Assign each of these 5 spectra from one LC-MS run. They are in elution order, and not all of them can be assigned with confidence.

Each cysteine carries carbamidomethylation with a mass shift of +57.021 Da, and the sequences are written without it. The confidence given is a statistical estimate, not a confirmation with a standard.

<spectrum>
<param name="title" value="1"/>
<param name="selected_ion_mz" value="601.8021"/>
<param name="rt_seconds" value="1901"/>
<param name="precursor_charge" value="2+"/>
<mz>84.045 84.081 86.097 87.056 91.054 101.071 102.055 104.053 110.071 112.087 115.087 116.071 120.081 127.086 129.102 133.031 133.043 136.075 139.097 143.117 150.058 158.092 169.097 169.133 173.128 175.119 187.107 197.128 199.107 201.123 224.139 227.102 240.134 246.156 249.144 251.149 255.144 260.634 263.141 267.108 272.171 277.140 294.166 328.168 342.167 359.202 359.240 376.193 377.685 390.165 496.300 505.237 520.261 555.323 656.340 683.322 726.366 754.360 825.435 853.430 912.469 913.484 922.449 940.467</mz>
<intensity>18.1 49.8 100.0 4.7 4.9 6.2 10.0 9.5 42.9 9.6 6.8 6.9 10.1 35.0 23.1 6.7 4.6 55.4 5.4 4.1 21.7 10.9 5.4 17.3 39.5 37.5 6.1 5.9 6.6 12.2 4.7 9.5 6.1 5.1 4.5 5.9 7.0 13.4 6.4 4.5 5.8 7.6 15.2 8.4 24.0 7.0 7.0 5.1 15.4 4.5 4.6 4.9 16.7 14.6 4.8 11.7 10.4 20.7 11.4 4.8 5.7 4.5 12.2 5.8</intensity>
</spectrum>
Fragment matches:
| m/z | ion |
|---|---|
| 84.045 | E-H2O immonium |
| 86.097 | L/I immonium |
| 102.055 | E immonium |
| 104.053 | M immonium |
| 110.071 | H immonium |
| 112.087 | R-NH3 immonium |
| 136.075 | Y immonium |
| 150.058 | y1 |
| 169.097 | internal VS-H2O |
| 173.128 | internal SL-CO |
| 187.107 | internal VS |
| 199.107 | internal PE-CO |
| 201.123 | internal SL |
| 227.102 | internal PE |
| 263.141 | y2 |
| 277.140 | b2-NH3 |
| 294.166 | b2 |
| 342.167 | b5++ |
| 377.685 | b6++ |
| 390.165 | internal PEY |
| 520.261 | b4 |
| 683.322 | b5 |
| 726.366 | a6 |
| 754.360 | b6 |
| 825.435 | a7 |
| 853.430 | b7 |
| 912.469 | a8 |
| 922.449 | b8-H2O |
| 940.467 | b8 |
ID: RHPEYAVSLM
Conf.: near certain

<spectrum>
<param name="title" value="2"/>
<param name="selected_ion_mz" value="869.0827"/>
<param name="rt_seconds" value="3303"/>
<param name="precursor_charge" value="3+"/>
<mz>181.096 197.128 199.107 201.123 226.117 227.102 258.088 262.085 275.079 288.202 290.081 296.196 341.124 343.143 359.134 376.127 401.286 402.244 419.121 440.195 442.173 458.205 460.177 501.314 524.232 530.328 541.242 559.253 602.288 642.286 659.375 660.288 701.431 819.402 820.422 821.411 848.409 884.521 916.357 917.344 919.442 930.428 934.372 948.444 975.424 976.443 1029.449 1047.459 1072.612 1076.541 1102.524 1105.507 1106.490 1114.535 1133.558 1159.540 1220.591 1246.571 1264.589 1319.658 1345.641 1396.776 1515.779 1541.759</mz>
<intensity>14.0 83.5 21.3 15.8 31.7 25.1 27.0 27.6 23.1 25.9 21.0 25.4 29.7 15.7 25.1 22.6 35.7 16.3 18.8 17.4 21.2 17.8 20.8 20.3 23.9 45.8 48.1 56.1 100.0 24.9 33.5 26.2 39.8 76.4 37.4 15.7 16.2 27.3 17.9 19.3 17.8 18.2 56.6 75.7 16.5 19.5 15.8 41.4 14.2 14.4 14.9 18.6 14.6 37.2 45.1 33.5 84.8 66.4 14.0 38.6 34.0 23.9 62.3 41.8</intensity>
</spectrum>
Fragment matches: none
ID: no peptide assigned

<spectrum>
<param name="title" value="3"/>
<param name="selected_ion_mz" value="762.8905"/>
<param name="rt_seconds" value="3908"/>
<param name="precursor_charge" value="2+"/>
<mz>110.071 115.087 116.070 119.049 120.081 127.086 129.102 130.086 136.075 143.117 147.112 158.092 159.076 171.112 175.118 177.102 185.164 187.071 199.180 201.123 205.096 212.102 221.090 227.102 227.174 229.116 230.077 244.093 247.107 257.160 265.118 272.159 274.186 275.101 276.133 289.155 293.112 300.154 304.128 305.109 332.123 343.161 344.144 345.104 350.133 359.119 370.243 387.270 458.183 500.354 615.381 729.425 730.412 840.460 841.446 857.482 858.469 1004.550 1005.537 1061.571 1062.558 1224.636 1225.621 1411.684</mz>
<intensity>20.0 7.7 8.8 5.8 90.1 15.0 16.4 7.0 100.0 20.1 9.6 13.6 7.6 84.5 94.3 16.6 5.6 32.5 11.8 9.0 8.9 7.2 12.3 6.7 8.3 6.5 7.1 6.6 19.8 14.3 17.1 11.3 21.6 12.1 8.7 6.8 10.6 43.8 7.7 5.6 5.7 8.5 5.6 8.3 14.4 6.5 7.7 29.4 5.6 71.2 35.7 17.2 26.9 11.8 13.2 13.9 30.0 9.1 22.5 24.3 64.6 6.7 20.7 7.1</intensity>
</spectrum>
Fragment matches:
| m/z | ion |
|---|---|
| 120.081 | F immonium |
| 136.075 | Y immonium |
| 143.117 | a2 |
| 158.092 | y1-NH3 |
| 159.076 | internal GE-CO |
| 171.112 | b2 |
| 175.118 | y1 |
| 177.102 | internal GF-CO |
| 187.071 | internal GE |
| 199.180 | internal IL-CO |
| 201.123 | internal DI-CO |
| 205.096 | internal GF |
| 221.090 | internal YG |
| 227.174 | internal IL |
| 229.116 | internal DI |
| 244.093 | internal QN[+0.9840] |
| 257.160 | y2-NH3 |
| 265.118 | internal EY-CO |
| 272.159 | a3 |
| 274.186 | y2 |
| 275.101 | internal EY-H2O |
| 276.133 | internal FQ |
| 293.112 | internal EY |
| 300.154 | b3 |
| 332.123 | internal GEY-H2O |
| 344.144 | internal N[+0.9840]DI |
| 350.133 | internal GEY |
| 359.119 | internal QN[+0.9840]D |
| 370.243 | y3-NH3 |
| 387.270 | y3 |
| 500.354 | y4 |
| 615.381 | y5 |
| 730.412 | y6 |
| 840.460 | y7-H2O |
| 841.446 | y7-NH3 |
| 858.469 | y7 |
| 1005.537 | y8 |
| 1062.558 | y9 |
| 1225.621 | y10 |
| 1411.684 | y12 |
ID: LGEYGFQN[+0.9840]DILVR
Conf.: likely
Not ruled out: LGEYGFQ[+0.9840]NDILVR [long shot]
The doubt is over which residue is modified.

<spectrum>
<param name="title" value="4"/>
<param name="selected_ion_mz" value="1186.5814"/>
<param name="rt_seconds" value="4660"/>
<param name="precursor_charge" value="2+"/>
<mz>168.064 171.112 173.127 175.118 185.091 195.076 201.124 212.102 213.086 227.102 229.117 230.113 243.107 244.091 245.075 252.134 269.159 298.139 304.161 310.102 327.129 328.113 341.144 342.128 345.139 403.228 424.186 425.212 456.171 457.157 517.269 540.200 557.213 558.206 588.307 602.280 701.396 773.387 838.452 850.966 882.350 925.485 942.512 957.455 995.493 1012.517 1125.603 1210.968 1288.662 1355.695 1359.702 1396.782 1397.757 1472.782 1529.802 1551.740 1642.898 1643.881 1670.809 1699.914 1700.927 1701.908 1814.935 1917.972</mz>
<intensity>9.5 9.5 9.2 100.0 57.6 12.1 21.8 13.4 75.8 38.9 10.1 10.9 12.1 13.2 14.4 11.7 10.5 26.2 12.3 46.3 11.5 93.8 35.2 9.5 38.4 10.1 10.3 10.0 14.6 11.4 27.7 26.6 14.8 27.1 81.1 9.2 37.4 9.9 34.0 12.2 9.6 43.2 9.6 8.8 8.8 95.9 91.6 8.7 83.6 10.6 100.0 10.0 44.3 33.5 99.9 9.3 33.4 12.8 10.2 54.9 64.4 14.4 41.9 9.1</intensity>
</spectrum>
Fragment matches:
| m/z | ion |
|---|---|
| 171.112 | internal GL |
| 173.127 | internal LS-CO |
| 175.118 | y1 |
| 185.091 | a2 |
| 195.076 | b2-H2O |
| 201.124 | internal LS |
| 212.102 | internal QT-H2O |
| 213.086 | b2 |
| 229.117 | internal VE |
| 230.113 | internal QT |
| 244.091 | internal DQ |
| 304.161 | y2 |
| 310.102 | b3-H2O |
| 327.129 | internal DQT-H2O |
| 328.113 | b3 |
| 341.144 | internal PDQ |
| 345.139 | internal DQT |
| 403.228 | y3 |
| 425.212 | internal LSSH |
| 456.171 | b4 |
| 517.269 | y4 |
| 557.213 | b5 |
| 588.307 | y5 |
| 701.396 | y6 |
| 838.452 | y7 |
| 882.350 | b9-NH3 |
| 925.485 | y8 |
| 995.493 | y9-NH3 |
| 1012.517 | y9 |
| 1125.603 | y10 |
| 1288.662 | y11 |
| 1359.702 | y12 |
| 1472.782 | y13 |
| 1529.802 | y14 |
| 1642.898 | y15 |
| 1699.914 | y16 |
| 1700.927 | y16 13C |
| 1814.935 | y17 |
ID: DPDQTDGLGLAYLSSHIANVER picked at isotope +1
Conf.: near certain

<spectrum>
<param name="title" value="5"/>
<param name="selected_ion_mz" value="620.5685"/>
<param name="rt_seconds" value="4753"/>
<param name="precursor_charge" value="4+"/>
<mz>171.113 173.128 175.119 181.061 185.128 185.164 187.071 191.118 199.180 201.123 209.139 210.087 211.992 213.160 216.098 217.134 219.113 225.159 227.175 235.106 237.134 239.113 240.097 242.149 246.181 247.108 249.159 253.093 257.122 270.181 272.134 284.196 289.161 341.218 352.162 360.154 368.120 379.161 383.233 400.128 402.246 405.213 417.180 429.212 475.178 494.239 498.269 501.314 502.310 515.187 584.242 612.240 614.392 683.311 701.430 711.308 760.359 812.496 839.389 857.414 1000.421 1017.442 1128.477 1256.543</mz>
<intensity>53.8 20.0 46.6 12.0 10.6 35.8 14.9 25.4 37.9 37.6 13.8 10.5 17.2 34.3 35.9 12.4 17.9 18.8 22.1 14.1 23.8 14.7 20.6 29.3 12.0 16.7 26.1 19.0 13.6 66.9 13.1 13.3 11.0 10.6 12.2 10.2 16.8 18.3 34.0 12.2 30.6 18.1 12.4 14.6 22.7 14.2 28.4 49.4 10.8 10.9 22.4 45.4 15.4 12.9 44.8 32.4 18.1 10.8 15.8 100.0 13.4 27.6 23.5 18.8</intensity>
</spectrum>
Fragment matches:
| m/z | ion |
|---|---|
| 171.113 | b2 |
| 246.181 | y2 |
| 270.181 | b3 |
| 352.162 | internal DHV |
| 360.154 | internal PFD |
| 368.120 | internal DDH |
| 379.161 | internal SQY |
| 383.233 | y3 |
| 405.213 | internal QYL |
| 429.212 | y7++ |
| 475.178 | internal PFDD |
| 498.269 | y4 |
| 515.187 | internal FDDH |
| 612.240 | internal PFDDH |
| 711.308 | internal PFDDHV |
| 760.359 | y6 |
| 839.389 | y13++ |
| 857.414 | y7 |
| 1000.421 | y8-NH3 |
| 1017.442 | y8 |
| 1128.477 | y9-NH3 |
| 1256.543 | y10-NH3 |
ID: GLVLIAFSQYLQQCPFDDHVK picked at isotope +1
Conf.: very likely

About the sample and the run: The sample was obtained from Vicugna pacos. Conditions of this sample: material: follicular fluid; time: preovulatory (7-9 mm follicles). enzyme=trypsin. Spectra were acquired by HCD fragmentation; the instrument was Q Exactive.